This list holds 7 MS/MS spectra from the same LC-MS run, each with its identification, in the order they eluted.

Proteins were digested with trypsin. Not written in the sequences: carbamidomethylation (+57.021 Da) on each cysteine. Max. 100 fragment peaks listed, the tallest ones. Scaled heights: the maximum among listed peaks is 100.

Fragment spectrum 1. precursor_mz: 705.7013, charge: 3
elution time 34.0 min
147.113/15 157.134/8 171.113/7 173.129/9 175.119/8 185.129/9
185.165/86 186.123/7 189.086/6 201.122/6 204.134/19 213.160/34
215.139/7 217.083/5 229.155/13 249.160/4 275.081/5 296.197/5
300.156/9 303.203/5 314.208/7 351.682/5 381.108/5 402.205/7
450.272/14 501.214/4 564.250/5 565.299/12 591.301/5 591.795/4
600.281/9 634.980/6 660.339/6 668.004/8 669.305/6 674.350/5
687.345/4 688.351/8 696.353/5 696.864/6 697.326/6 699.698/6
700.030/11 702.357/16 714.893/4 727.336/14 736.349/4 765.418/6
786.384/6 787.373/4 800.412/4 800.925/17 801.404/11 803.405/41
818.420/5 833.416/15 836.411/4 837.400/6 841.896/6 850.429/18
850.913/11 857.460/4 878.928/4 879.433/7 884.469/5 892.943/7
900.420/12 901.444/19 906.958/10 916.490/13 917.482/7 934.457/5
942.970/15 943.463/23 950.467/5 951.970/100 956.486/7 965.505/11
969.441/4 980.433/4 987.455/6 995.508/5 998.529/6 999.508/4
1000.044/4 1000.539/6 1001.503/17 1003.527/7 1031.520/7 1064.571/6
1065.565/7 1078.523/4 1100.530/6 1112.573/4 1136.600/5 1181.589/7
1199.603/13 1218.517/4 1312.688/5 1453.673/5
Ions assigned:
- y1 +K, 147.113
- y2 +G, 204.134
- y3 +V, 303.203
- y4 +F, 450.272
- y5 +D, 565.299
- y6 +H, 702.357
- y6 2+, 351.682
- y7 +T, 803.405
- y7 2+, 402.205
- y8 +I, 916.490
- y9 +S, 1003.527
- y16 2+, 901.444
- y17 2+ +T, 951.970
- y17 3+, 634.980
- y18 2+ +V, 1001.503
- y18 3+, 668.004
- b2 +LV, 213.160
- b3 +T, 314.208
- b9, 998.529
- b10 +N, 1112.573
- b11 +S, 1199.603
- b12 +I, 1312.688
- b15 2+ +THD, 833.416
- b17 2+ +FV, 956.486
- y2-H2O, 186.123
- y7-NH3, 786.384
- y10-NH3, 1100.530
- y17-H2O 2+, 942.970
- y17-NH3 2+, 943.463
- b3-H2O, 296.197
- b11-H2O, 1181.589
- b11-H2O 2+, 591.301
- b11-NH3 2+, 591.795
- a2, 185.165
- precursor-H2O 3+, 699.698
- precursor-NH3 3+, 700.030
- internal-VA, 171.113
- internal-VT-CO, 173.129
- internal-VT, 201.122
- internal-IT, 215.139
Best match: LVTVARDENNSITHDFVGK
Probability: 99%

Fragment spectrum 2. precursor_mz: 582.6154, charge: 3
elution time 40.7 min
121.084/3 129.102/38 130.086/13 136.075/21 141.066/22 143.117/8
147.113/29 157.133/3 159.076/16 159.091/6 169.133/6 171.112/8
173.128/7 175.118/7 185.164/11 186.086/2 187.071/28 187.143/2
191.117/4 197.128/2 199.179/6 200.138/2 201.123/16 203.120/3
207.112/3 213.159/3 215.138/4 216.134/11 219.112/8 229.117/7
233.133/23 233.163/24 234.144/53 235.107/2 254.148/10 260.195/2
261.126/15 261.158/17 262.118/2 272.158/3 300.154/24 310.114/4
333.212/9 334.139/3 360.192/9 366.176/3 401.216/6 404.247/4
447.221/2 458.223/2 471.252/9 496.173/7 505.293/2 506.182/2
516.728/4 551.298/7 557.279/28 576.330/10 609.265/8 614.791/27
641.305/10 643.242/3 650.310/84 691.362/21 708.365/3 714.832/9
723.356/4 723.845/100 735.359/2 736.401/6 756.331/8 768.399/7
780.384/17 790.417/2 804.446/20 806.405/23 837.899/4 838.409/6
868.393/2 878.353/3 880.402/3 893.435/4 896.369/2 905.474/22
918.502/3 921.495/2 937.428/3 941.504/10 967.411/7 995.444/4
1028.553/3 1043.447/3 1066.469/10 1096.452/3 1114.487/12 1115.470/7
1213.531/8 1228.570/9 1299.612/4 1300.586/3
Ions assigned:
- y1 +K, 147.113
- y2 +S, 234.144
- y3 +V, 333.212
- y4 +A, 404.247
- y5 +T, 505.293
- y6 +A, 576.330
- y7 +D, 691.362
- y8 +I, 804.446
- y9 +H, 941.504
- y9 2+, 471.252
- y11 2+ +GD, 557.279
- y12 +D, 1228.570
- y12 2+, 614.791
- y13 +A, 1299.612
- y13 2+, 650.310
- y14 2+ +F, 723.845
- y15 2+ +I, 780.384
- y16 2+ +D, 837.899
- b2 +AD, 187.071
- b3 +I, 300.154
- b4 +F, 447.221
- y1-H2O, 129.102
- y1-NH3, 130.086
- y2-H2O, 216.134
- y13-H2O 2+, 641.305
- y14-H2O 2+, 714.832
- a2, 159.076
- a3, 272.158
- internal-AV-CO, 143.117
- internal-AV, 171.112
- internal-FA-CO, 191.117
- internal-DI-CO, 201.123
- internal-FA, 219.112
- internal-DI, 229.117
- internal-IF-CO, 233.163
- internal-IF, 261.158
- internal-GDH, 310.114
- internal-FAD, 334.139
- internal-DHI, 366.176
Best match: ADIFADGDHIDATAVSK
Probability: 99%

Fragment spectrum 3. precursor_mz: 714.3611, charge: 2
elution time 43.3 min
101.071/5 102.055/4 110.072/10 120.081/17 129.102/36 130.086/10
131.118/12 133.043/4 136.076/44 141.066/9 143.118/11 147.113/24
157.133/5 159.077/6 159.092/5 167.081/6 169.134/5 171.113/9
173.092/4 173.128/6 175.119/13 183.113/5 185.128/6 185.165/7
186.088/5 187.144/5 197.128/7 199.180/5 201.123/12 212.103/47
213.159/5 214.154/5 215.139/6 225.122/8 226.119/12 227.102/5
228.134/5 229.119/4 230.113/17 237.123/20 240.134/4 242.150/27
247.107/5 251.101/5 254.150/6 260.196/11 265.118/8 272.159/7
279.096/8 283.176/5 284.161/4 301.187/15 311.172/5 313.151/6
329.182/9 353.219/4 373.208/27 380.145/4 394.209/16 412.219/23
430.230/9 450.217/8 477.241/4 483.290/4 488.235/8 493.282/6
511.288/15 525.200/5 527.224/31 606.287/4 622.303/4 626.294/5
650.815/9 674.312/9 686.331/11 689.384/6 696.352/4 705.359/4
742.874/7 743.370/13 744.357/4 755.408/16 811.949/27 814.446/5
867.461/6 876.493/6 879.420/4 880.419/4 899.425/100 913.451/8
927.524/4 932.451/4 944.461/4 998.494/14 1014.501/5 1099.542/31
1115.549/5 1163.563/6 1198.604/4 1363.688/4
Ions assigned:
- y1 +K, 147.113
- y3 +PE, 373.208
- y4 +D, 488.235
- y5 +W, 674.312
- y7 +PQ, 899.425
- y7 2+, 450.217
- y8 +V, 998.494
- y9 +T, 1099.542
- y10 +V, 1198.604
- b2 +GT, 159.077
- b3 +A, 230.113
- b4 +V, 329.182
- b5 +T, 430.230
- y1-H2O, 129.102
- y1-NH3, 130.086
- b2-H2O, 141.066
- b3-H2O, 212.103
- b4-H2O, 311.172
- b5-H2O, 412.219
- b6-H2O, 511.288
- a4, 301.187
- precursor-H2O 2+, 705.359
- internal-TAV-H2O, 254.150
- internal-TAV, 272.159
- internal-PQWD, 527.224
- imm. Q, 101.071
- imm. E, 102.055
- imm. W, 159.092
Best match: GTAVTVPQWDPEK
Probability: 99%

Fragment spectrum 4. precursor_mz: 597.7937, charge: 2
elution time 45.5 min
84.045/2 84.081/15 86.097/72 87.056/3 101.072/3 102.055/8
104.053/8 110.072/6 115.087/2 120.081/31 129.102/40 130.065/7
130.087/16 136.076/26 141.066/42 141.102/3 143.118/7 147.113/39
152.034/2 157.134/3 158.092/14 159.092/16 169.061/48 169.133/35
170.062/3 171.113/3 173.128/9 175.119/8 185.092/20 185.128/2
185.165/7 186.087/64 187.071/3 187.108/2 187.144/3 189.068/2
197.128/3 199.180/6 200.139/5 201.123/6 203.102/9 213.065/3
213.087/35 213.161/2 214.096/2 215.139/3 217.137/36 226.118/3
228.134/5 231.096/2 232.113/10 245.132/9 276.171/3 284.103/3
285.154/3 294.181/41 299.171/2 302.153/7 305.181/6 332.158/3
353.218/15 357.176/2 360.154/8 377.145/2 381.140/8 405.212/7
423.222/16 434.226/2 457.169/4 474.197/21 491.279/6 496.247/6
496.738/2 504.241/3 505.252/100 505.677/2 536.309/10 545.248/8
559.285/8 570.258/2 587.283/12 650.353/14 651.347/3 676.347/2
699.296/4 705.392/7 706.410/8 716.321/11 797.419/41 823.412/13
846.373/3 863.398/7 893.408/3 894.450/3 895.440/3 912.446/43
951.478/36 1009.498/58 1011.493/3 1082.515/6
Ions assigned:
- y1 +K, 147.113
- y2 +F, 294.181
- y3 +E, 423.222
- y4 +I, 536.309
- y5 +N, 650.353
- y6 +F, 797.419
- y7 +D, 912.446
- y8 +P, 1009.498
- y8 2+, 505.252
- b2 +AN, 186.087
- y1-H2O, 129.102
- y1-NH3, 130.087
- y2-H2O, 276.171
- y3-H2O, 405.212
- y8-H2O 2+, 496.247
- y8-NH3 2+, 496.738
- b2-NH3, 169.061
- b4-NH3, 381.140
- a2, 158.092
- internal-PD-CO, 185.092
- internal-NI-CO, 200.139
- internal-PD, 213.087
- internal-NI, 228.134
- internal-NIE, 357.176
- internal-PDF, 360.154
- internal-DFN, 377.145
- internal-NPDF, 474.197
- internal-PDFNI, 587.283
- internal-PDFNIE, 716.321
- imm. E-H2O, 84.045
- imm. K-NH3, 84.081
- imm. L/I, 86.097
- imm. N, 87.056
- imm. E, 102.055
- imm. F, 120.081
- b2-NH3 M+1, 170.062
Best match: ANPDFNIEFK
Probability: 99%

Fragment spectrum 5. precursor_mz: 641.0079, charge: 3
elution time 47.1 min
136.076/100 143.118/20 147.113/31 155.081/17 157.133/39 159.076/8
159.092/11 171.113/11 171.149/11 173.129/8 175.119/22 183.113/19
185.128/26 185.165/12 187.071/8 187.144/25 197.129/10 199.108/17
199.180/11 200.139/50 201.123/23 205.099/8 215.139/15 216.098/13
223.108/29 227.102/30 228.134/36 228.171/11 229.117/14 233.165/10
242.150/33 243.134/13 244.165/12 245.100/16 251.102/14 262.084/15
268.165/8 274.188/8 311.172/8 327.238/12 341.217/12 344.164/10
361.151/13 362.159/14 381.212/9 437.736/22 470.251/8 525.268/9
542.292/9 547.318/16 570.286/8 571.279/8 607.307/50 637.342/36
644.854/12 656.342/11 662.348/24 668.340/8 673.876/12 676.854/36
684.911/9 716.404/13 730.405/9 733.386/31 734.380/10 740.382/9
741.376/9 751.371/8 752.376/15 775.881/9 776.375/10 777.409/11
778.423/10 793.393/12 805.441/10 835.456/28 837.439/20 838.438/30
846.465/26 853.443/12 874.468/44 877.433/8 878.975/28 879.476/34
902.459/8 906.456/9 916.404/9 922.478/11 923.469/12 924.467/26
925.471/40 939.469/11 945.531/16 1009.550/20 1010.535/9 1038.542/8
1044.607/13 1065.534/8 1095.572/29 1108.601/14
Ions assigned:
- y1 +R, 175.119
- y2 +V, 274.188
- y5 +PHE, 637.342
- y9, 1009.550
- y12 2+ +PM(ox)V, 676.854
- b2 +NL, 228.134
- b3 +I, 341.217
- y12-CH4SO 2+, 644.854
- y12-NH3 2+, 668.340
- a2, 200.139
Best match: NLIEVPM(ox)VGTTIPHEVR
Probability: 90%

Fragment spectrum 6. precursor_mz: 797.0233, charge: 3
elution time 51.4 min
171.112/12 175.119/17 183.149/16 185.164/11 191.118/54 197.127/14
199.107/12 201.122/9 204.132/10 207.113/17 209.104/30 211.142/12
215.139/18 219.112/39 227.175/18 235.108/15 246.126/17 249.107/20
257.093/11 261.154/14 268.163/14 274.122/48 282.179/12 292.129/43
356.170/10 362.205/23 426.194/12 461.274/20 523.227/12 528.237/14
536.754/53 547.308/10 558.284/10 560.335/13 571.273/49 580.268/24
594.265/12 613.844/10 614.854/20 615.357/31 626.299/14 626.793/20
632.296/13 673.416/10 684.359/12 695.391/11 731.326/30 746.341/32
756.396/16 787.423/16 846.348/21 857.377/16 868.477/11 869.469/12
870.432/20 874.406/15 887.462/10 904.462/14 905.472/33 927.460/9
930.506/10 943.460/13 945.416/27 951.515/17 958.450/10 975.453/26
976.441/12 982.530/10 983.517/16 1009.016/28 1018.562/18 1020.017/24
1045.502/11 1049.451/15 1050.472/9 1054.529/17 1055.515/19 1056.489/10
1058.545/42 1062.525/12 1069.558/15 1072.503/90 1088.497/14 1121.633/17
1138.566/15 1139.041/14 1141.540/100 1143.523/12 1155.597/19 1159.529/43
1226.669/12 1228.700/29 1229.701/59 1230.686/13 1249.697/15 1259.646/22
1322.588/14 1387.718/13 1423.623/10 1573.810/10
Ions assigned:
- y5, 632.296
- y6 +N, 746.341
- y7 +Q, 874.406
- y8 +T, 975.453
- y9 +P, 1072.503
- y9 2+, 536.754
- y10 +S, 1159.529
- y10 2+, 580.268
- y11 +Y, 1322.588
- y12 +T, 1423.623
- b2 +AF, 219.112
- y7-NH3, 857.377
- y9-NH3 2+, 528.237
- y10-H2O, 1141.540
- y10-H2O 2+, 571.273
- b10-H2O, 1049.451
- a2, 191.118
Best match: AFEDAGFDLTYSPTQNNDQQK
Probability: 90%
Likely interfering peptide: LILVTAINPTPAGEGK (2+, m/z 797.47): y2 204.132, b2 227.175, y6 558.284, y9 870.432, y10 983.517, y12 1155.597

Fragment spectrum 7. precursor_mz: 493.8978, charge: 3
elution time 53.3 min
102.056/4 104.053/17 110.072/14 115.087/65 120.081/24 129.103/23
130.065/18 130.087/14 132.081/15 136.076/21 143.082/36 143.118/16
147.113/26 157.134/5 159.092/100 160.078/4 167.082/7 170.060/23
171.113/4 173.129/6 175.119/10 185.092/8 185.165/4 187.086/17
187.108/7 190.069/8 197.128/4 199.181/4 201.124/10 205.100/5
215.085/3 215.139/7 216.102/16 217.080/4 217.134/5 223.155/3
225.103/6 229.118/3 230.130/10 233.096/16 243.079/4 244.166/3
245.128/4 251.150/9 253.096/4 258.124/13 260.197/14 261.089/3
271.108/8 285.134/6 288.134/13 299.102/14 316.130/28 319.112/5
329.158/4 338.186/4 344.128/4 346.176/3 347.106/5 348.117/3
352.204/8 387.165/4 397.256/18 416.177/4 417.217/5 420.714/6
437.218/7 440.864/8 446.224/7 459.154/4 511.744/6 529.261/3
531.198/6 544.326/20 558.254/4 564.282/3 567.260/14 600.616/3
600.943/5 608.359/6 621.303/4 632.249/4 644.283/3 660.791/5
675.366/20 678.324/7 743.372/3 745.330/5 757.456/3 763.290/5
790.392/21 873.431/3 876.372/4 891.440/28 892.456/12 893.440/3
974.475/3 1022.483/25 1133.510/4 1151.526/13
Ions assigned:
- y1 +K, 147.113
- y2 +L, 260.197
- y3 +H, 397.256
- y4 +F, 544.326
- y5 +M, 675.366
- y5 2+, 338.186
- y6 +D, 790.392
- y7 +T, 891.440
- y7 2+, 446.224
- y8 +M, 1022.483
- y8 2+, 511.744
- y9 +E, 1151.526
- b2 +AA, 143.082
- b3 +W, 329.158
- y1-H2O, 129.103
- y1-NH3, 130.087
- y7-H2O, 873.431
- y7-H2O 2+, 437.218
- y9-H2O, 1133.510
- y9-H2O 2+, 567.260
- y10-NH3 2+, 660.791
- a2, 115.087
- internal-MT-CO, 205.100
- internal-MT-H2O, 215.085
- internal-TD, 217.080
- internal-HL-CO, 223.155
- internal-AW-CO, 230.130
- internal-MT, 233.096
- internal-EM-H2O, 243.079
- internal-HL, 251.150
- internal-AW, 258.124
- internal-EM, 261.089
- internal-FH, 285.134
- internal-WE-CO, 288.134
- internal-WE, 316.130
- internal-AWE, 387.165
- internal-MFH, 416.177
- internal-MFHL, 529.261
- imm. E, 102.056
- imm. M, 104.053
- imm. H, 110.072
- imm. F, 120.081
- imm. W, 159.092
Best match: AAWEMTDMFHLK
Probability: 99%